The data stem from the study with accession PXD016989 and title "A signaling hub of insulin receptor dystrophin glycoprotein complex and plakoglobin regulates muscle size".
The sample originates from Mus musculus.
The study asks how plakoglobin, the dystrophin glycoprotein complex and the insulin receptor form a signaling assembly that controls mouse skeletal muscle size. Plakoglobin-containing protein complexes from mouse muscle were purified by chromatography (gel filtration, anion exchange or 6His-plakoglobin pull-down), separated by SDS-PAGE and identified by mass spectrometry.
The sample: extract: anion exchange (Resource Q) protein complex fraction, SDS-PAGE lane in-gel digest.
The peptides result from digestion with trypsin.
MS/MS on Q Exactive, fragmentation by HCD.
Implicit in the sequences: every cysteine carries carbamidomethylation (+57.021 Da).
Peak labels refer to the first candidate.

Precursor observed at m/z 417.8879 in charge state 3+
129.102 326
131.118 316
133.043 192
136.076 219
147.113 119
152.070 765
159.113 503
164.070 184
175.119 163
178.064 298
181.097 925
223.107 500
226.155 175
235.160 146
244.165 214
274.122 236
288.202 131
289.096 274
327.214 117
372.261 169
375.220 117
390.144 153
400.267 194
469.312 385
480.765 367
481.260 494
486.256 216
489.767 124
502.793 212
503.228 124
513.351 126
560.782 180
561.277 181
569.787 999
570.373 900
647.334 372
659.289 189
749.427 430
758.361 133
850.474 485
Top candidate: not identified